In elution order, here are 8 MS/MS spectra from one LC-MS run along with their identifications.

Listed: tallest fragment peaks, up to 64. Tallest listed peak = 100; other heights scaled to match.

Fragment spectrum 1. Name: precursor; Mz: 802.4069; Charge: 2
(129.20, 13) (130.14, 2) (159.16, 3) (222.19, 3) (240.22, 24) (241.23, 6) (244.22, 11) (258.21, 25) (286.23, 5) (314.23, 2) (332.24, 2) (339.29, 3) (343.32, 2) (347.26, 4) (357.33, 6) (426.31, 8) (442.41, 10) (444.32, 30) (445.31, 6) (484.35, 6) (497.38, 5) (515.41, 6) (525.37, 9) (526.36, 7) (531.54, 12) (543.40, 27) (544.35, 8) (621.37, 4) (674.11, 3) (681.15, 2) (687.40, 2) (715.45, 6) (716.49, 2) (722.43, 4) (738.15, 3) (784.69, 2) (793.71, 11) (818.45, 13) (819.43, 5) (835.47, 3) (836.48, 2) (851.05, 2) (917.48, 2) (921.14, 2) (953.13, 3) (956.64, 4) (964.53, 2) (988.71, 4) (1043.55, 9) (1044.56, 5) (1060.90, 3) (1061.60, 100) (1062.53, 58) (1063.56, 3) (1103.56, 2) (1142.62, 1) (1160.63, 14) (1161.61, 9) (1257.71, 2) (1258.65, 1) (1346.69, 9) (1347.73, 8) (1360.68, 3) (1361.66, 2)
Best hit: EKWVPEITHHCPK
Reliability: probable
Other possibilities: -
Protein match: Cell division control protein 42 homolog (CDC42, P60953); Position in protein: 95-107
Marked peaks: 129.20 y1-H2O | 159.16 imm W | 240.22 b2-H2O | 244.22 y2 | 258.21 b2 | 347.26 y3 | 426.31 b3-H2O | 444.32 b3 | 445.31 b3 isotope | 484.35 y4 | 515.41 a4 | 525.37 b4-H2O | 531.54 y9++ | 543.40 b4 | 544.35 b4 isotope | 621.37 y5 | 674.11 y11++ | 722.43 y6 | 738.15 y12++ | 793.71 precursor-H2O++ | 818.45 y7-NH3 | 819.43 y7-NH3 isotope | 835.47 y7 | 836.48 y7 isotope | 964.53 y8 | 1043.55 y9-H2O | 1061.60 y9 | 1062.53 y9 isotope | 1103.56 b9-NH3 | 1142.62 y10-H2O | 1160.63 y10 | 1161.61 y10 isotope | 1257.71 b10 | 1258.65 b10 isotope | 1346.69 y11 | 1347.73 y11 isotope | 1360.68 b11 | 1361.66 b11 isotope

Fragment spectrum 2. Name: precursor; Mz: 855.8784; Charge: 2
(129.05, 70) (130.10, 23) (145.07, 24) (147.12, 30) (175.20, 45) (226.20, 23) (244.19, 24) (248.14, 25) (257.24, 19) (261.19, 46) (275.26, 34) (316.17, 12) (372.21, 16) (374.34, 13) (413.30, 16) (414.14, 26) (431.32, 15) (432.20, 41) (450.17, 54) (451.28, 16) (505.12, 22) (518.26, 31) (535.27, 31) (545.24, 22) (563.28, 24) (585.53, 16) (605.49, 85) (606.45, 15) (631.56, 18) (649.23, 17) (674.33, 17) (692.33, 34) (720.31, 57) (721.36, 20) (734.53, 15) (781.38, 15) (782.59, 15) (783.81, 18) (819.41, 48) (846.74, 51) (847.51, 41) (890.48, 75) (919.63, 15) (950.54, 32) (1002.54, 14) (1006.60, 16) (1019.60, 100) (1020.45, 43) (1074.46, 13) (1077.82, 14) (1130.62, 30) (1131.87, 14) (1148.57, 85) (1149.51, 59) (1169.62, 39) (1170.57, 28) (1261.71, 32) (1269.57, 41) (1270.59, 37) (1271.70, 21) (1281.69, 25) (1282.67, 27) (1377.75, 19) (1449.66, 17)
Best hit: SGCSDLEEAVDSGADKK
Reliability: probable
Other possibilities: -
Protein match: Golgi-specific brefeldin A-resistance guanine nucleotide exchange factor 1 (GBF1, Q92538); Position in protein: 660-676
Marked peaks: 129.05 y1-H2O | 145.07 b2 | 147.12 y1 | 248.14 b3 | 257.24 y2-H2O | 275.26 y2 | 372.21 y3-H2O | 432.20 b5-H2O | 450.17 b5 | 451.28 b5 isotope | 518.26 y5 | 535.27 a6 | 545.24 b6-H2O | 563.28 b6 | 605.49 y6 | 606.45 y6 isotope | 631.56 y12++ | 674.33 b7-H2O | 692.33 b7 | 720.31 y7 | 721.36 y7 isotope | 783.81 y15++ | 819.41 y8 | 846.74 precursor-H2O++ | 890.48 y9 | 1002.54 y10-NH3 | 1019.60 y10 | 1020.45 y10 isotope | 1148.57 y11 | 1149.51 y11 isotope | 1261.71 y12

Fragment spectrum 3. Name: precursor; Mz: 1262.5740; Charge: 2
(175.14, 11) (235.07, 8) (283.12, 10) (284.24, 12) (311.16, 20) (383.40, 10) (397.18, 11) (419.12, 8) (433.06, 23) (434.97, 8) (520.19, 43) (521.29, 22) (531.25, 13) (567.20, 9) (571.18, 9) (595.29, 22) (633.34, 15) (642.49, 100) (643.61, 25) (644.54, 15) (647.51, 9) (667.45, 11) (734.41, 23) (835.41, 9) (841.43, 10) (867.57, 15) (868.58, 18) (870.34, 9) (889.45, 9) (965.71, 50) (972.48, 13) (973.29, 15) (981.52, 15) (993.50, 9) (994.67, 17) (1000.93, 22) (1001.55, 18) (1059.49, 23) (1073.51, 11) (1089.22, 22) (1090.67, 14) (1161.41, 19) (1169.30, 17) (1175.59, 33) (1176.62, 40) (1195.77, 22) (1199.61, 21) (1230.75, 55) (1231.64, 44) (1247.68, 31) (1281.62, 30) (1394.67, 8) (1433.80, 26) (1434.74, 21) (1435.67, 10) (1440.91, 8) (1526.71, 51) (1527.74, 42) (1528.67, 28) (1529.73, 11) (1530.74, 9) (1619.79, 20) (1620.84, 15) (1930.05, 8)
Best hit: M[+15.9949]SGECAPNVSVSVSTSHTTISGGGSR
Reliability: probable
Other possibilities: -
Protein match: Keratin, type II cytoskeletal 1 (KRT1, P04264); Position in protein: 493-518
Marked peaks: 175.14 y1 | 235.07 b2 | 433.06 y5 | 520.19 y6 | 567.20 a6 | 595.29 b6 | 633.34 y7 | 734.41 y8 | 835.41 y9 | 965.71 y20++ | 972.48 y10 | 1000.93 y21++ | 1059.49 y11 | 1073.51 b11-H2O | 1161.41 b12-NH3 | 1175.59 b25++ | 1247.68 y13 | 1433.80 y15 | 1434.74 y15 isotope | 1619.79 y17 | 1620.84 y17 isotope | 1930.05 y20

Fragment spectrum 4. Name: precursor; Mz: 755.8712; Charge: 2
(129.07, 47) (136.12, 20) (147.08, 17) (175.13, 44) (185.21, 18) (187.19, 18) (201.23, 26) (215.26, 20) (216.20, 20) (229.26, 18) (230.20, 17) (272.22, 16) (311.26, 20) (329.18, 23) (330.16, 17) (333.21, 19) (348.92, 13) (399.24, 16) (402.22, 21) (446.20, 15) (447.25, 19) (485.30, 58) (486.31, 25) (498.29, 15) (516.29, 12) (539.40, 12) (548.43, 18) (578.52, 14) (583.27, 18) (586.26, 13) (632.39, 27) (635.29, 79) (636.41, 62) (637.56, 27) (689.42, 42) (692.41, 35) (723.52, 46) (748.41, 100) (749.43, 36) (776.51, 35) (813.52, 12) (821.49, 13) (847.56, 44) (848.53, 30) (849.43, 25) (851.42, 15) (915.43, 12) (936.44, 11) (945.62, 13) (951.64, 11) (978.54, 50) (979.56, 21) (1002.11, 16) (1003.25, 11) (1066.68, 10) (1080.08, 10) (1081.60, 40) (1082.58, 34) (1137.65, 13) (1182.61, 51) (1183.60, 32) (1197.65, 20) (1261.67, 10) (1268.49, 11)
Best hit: LSQTCMVISTNTGR
Reliability: probable
Other possibilities: -
Protein match: Cytoplasmic dynein 2 heavy chain 1 (DYNC2H1, Q8NCM8); Position in protein: 2331-2344
Marked peaks: 175.13 y1 | 201.23 b2 | 311.26 b3-H2O | 329.18 b3 | 333.21 y3 | 402.22 a4 | 447.25 y4 | 516.29 b5-NH3 | 548.43 y5 | 635.29 y6 | 748.41 y7 | 749.43 y7 isotope | 847.56 y8 | 848.53 y8 isotope | 978.54 y9 | 979.56 y9 isotope | 1081.60 y10 | 1082.58 y10 isotope | 1182.61 y11 | 1183.60 y11 isotope | 1261.67 b12-H2O

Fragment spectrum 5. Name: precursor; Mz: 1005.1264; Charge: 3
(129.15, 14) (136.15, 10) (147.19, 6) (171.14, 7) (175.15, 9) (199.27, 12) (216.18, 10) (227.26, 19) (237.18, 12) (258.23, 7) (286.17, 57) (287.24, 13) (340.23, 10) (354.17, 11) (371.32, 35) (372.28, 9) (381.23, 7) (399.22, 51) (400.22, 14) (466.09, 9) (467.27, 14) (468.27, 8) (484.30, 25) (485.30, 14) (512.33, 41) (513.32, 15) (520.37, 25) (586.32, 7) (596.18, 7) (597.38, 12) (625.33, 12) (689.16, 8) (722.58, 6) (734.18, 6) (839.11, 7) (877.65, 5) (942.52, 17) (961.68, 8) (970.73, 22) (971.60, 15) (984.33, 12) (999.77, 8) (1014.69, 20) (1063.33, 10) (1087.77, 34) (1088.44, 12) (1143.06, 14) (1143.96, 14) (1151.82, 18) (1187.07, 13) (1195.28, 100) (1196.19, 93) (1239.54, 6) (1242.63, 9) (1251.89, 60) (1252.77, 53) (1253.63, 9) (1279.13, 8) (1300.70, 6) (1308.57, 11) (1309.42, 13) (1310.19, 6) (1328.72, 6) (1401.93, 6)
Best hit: LGDLLISQFSGPSAEQM[+15.9949]CKTYSEFCSR
Reliability: probable
Other possibilities: -
Protein match: Rho guanine nucleotide exchange factor 2 (ARHGEF2, Q92974); Position in protein: 318-344
Marked peaks: 136.15 imm Y | 171.14 b2 | 175.15 y1 | 258.23 a3 | 286.17 b3 | 371.32 a4 | 381.23 b4-H2O | 399.22 b4 | 400.22 b4 isotope | 484.30 a5 | 512.33 y4 or b5 | 596.18 y15+++ | 597.38 a6 | 625.33 b6 | 970.73 y17++ | 1087.77 y19++ | 1143.96 b21++ | 1151.82 y20++ | 1187.07 b22++ | 1195.28 y21++ | 1242.63 b23-H2O++ or y22-H2O++ | 1251.89 b23++ or y22++ | 1308.57 y23++

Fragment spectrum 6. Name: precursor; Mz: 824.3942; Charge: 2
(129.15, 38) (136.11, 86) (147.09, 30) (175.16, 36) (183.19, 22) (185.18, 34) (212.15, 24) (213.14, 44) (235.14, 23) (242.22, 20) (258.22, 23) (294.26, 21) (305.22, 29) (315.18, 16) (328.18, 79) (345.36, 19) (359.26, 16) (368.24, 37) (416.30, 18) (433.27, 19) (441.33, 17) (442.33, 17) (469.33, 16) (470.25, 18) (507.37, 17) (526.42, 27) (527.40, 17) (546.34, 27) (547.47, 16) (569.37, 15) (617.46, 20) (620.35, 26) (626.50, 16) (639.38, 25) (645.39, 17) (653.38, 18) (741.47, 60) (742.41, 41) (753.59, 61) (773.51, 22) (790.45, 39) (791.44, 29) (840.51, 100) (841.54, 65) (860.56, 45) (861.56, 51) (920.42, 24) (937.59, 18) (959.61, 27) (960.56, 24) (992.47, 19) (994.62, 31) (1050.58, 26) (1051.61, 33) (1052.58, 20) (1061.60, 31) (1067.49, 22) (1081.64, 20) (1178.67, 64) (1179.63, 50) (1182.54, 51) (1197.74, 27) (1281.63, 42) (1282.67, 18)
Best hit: AAPDDPSGFAVLASCAR
Reliability: probable
Other possibilities: -
Protein match: Sedoheptulokinase (SHPK, Q9UHJ6); Position in protein: 24-40
Marked peaks: 175.16 y1 | 212.15 a3 | 442.33 a5 | 469.33 y9++ | 470.25 b5 | 507.37 y5 | 620.35 y6 | 753.59 y15++ | 773.51 y8-NH3 | 790.45 y8 | 920.42 y9-NH3 | 937.59 y9 | 994.62 y10 | 1081.64 y11 | 1178.67 y12 | 1179.63 y12 isotope | 1281.63 b14-H2O | 1282.67 b14-H2O isotope

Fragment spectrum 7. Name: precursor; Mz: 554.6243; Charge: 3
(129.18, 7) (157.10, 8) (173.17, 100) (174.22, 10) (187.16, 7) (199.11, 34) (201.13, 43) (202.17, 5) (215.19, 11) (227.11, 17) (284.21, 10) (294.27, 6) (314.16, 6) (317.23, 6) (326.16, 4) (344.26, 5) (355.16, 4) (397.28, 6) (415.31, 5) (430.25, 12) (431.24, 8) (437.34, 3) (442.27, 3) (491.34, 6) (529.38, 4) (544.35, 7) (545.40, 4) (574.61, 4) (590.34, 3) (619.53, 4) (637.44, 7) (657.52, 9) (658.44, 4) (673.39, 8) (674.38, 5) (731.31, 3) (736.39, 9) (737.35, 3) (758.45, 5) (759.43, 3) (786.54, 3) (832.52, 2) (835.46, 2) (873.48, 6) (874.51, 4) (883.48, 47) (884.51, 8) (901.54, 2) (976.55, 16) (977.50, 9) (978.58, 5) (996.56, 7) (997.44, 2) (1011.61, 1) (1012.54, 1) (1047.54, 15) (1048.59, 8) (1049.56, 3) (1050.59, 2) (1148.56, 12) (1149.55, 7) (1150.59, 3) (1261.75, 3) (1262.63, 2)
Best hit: SLAELTACSIELFHK
Reliability: probable
Other possibilities: -
Protein match: Protein FAM114A2 (FAM114A2, Q9NRY5); Position in protein: 381-395
Marked peaks: 129.18 y1-H2O | 173.17 a2 | 201.13 b2 | 284.21 y2 | 437.34 y7++ | 544.35 y4 | 673.39 y5 | 731.31 y13++ | 758.45 b14++ | 786.54 y6 | 873.48 y7 | 874.51 y7 isotope | 976.55 y8 | 977.50 y8 isotope | 1047.54 y9 | 1048.59 y9 isotope | 1148.56 y10 | 1149.55 y10 isotope | 1261.75 y11 | 1262.63 y11 isotope

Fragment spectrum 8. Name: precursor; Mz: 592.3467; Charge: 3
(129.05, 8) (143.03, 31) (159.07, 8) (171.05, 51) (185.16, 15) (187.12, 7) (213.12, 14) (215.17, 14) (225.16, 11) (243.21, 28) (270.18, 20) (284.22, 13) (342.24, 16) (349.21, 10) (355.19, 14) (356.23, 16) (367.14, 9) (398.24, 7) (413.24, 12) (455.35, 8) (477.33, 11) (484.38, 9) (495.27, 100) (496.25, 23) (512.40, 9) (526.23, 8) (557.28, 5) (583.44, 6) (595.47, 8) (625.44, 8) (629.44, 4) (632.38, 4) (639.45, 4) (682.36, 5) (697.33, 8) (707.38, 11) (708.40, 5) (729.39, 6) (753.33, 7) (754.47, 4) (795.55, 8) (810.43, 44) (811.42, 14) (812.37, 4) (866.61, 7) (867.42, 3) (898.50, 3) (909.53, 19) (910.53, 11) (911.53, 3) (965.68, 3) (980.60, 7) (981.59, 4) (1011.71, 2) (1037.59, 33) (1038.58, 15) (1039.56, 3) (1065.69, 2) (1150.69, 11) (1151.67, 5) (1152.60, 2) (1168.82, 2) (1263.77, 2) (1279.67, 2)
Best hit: VAVLEILGAVCLVPGGHK
Reliability: probable
Other possibilities: -
Marked peaks: 129.05 y1-H2O | 143.03 a2 | 171.05 b2 | 270.18 b3 | 284.22 y2 | 355.19 a4 | 398.24 y4 | 455.35 y9++ | 477.33 y5-H2O | 484.38 a5 | 495.27 y5 | 496.25 y5 isotope | 512.40 b5 | 625.44 b6 | 707.38 y7 | 708.40 y7 isotope | 753.33 y15++ | 795.55 b8 | 810.43 y8 | 811.42 y8 isotope | 866.61 b9 | 867.42 b9 isotope | 909.53 y9 | 910.53 y9 isotope | 965.68 b10 | 980.60 y10 | 981.59 y10 isotope | 1037.59 y11 | 1038.58 y11 isotope | 1150.69 y12 | 1151.67 y12 isotope | 1263.77 y13

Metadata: Biological source: Homo sapiens. The study asks whether the two splice isoforms of CDC42, the ubiquitous (CDC42u) and the brain isoform (CDC42b), bind different partners. GFP-tagged constitutively active forms of each isoform, and a GFP-only control, were expressed in HEK cells and pulled down with GFP-Trap beads. Co-precipitated proteins were identified by LC-MS/MS with 4 replicates per condition. Sample details: strain: HEK; material: cell lysate; extract: GFP-Trap immunoprecipitation, on-bead trypsin/LysC digest; time: 2 days after transfection. Cleavage enzyme: trypsin. Acquisition: HCD on Orbitrap Fusion. Fragments were measured at unit resolution, so match them within 0.5 m/z.